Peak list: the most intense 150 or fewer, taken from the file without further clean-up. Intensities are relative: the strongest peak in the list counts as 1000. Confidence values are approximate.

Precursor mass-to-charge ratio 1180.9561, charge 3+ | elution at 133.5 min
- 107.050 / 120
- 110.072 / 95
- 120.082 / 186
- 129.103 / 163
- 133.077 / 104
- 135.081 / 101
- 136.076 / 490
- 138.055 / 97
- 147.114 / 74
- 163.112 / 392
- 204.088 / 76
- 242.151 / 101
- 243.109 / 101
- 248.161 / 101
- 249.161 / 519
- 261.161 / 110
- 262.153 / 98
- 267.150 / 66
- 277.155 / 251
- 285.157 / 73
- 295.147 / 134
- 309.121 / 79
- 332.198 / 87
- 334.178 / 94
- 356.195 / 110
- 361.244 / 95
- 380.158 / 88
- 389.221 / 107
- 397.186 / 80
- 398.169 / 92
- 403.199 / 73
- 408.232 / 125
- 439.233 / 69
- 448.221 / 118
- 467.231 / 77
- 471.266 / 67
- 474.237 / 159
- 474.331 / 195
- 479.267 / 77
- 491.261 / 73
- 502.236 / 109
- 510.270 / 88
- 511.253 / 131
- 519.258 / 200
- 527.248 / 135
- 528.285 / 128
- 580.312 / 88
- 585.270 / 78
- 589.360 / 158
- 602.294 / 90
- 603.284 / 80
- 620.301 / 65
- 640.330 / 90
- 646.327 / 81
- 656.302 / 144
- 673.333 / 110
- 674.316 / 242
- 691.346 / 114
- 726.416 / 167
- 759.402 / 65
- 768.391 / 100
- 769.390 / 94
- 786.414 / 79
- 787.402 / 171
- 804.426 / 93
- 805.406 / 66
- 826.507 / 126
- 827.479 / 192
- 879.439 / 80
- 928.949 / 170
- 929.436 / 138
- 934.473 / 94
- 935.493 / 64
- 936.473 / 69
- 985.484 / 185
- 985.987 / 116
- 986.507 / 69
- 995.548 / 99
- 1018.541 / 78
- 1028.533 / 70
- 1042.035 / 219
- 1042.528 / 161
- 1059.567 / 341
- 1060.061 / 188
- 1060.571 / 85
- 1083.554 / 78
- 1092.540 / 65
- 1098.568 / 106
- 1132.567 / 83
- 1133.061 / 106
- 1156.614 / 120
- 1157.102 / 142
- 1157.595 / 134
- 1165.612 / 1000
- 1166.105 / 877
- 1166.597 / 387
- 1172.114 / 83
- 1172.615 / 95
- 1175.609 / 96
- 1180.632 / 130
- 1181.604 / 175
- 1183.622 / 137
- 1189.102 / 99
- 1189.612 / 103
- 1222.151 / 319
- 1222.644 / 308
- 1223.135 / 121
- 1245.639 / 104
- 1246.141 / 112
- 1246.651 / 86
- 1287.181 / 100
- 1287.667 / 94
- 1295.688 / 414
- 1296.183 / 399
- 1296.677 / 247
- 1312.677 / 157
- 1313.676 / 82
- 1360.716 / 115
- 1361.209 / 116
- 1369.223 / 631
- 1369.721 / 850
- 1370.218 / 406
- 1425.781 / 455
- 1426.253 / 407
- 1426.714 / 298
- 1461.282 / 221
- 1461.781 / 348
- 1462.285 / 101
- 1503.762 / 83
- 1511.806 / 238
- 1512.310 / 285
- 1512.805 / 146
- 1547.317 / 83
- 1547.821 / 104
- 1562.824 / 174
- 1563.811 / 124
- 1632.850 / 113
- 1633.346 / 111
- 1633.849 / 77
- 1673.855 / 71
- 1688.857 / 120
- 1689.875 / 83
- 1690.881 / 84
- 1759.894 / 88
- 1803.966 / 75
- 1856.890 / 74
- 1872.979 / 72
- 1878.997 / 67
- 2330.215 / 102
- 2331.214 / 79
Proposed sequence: YLGNATAIFFLPDEGKLQHLENELTHDIITK
Assignment confidence: 0.99
Other candidates: n/a
Elemental formula: C162H250N40O49
Calculated mass: 3539.8300 Da
Mass error: +4.6 ppm
Share of listed intensity explained: 65%
Species: Homo sapiens
Neutral mass: 3539.846 Da
Annotation: imm(H) = 110.07 | imm(F) = 120.08 | y(1)-H2O = 129.10 | imm(Y) = 136.08 | y(1) = 147.11 | internal LQ = 242.15 | internal GNA = 243.11 | y(2) = 248.16 | a(2) = 249.16 | internal IF = 261.16 | internal FF-CO = 267.15 | b(2) = 277.16 | internal LGN = 285.16 | internal FF = 295.15 | internal AIF = 332.20 | b(3) = 334.18 | internal LGNA = 356.20 | y(3) = 361.24 | internal IFF = 408.23 | b(4) = 448.22 | y(4) = 474.33 | internal AIFF = 479.27 | a(5) = 491.26 | b(5)-NH3 = 502.24 | b(5) = 519.26 | internal PDEGK = 527.25 | y(5) = 589.36 | b(6)-H2O = 602.29 | b(6)-NH3 = 603.28 | b(6) = 620.30 | internal PDEGKL = 640.33 | b(7)-H2O = 673.33 | b(7)-NH3 = 674.32 | b(7) = 691.35 | y(6) = 726.42 | b(8)-H2O = 786.41 | b(8)-NH3 = 787.40 | b(8) = 804.43 | b(9)-NH3 = 934.47 | y(18)++ = 1059.57 | y(18)++ iso1 = 1060.06 | y(18)++ iso2 = 1060.57 | b(10) = 1098.57 | y(20)-H2O++ = 1156.61 | y(20)++ = 1165.61 | y(20)++ iso1 = 1166.11 | y(10) = 1183.62 | y(21)++ = 1222.15 | y(21)++ iso1 = 1222.64 | y(21)++ iso2 = 1223.14 | y(22)-NH3++ = 1287.18 | y(22)++ = 1295.69 | y(22)++ iso1 = 1296.18 | y(22)++ iso2 = 1296.68 | y(11) = 1312.68 | y(11) iso1 = 1313.68 | y(23)-NH3++ = 1360.72 | y(23)-NH3++ iso1 = 1361.21 | y(23)++ = 1369.22 | y(23)++ iso1 = 1369.72 | y(23)++ iso2 = 1370.22 | y(12) = 1425.78 | y(25)++ = 1461.28 | y(25)++ iso1 = 1461.78 | y(25)++ iso2 = 1462.29 | y(26)++ = 1511.81 | y(26)++ iso1 = 1512.31 | y(26)++ iso2 = 1512.81 | y(27)++ = 1547.32 | y(27)++ iso1 = 1547.82 | y(13) = 1562.82 | y(29)++ = 1632.85 | y(29)++ iso1 = 1633.35 | y(29)++ iso2 = 1633.85 | y(14)-NH3 = 1673.86 | b(30)-H2O++ = 1688.86 | y(15) = 1803.97 | y(20) = 2330.22 | y(20) iso1 = 2331.21

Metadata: Organism of origin: Homo sapiens. Proteins were subjected to digestion with trypsin. Fragmentation | HCD.